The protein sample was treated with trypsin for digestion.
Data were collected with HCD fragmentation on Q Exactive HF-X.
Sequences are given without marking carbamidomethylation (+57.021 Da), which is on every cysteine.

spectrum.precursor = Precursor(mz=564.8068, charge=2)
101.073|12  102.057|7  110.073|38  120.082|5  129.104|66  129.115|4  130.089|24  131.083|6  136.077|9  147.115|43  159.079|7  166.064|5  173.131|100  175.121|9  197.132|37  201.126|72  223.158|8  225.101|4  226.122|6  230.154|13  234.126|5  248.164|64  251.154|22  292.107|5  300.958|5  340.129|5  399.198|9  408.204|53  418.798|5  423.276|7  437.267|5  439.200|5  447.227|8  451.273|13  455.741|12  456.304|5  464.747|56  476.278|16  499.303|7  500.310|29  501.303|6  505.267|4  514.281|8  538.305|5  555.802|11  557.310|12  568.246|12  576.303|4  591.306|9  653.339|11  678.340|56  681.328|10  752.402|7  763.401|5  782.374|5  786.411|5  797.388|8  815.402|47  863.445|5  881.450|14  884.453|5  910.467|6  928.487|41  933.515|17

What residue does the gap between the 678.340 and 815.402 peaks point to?
A residue mass of 137.059, that of histidine (H), matches the observed gap of 137.062.

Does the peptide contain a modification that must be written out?
No.

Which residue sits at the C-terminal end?
Lysine, written K.

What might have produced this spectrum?
1) TVLHSDVETK, near certain, 99%

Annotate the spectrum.
102.057 E immonium
110.073 H immonium
129.104 y(1)-H2O
130.089 y(1)-NH3
147.115 y(1)
173.131 a(2)
201.126 b(2)
223.158 internal LH-CO
225.101 internal HS
230.154 y(2)-H2O
248.164 y(2)
251.154 internal LH
340.129 internal HSD
399.198 y(7)-H2O^2
408.204 y(7)^2
423.276 a(4)
439.200 internal HSDV
451.273 b(4)
455.741 y(8)-H2O^2
464.747 y(8)^2
476.278 y(4)
514.281 y(9)^2
538.305 b(5)
555.802 p-H2O^2
591.306 y(5)
653.339 b(6)
678.340 y(6)
752.402 b(7)
797.388 y(7)-H2O
815.402 y(7)
863.445 b(8)-H2O
881.450 b(8)
928.487 y(8)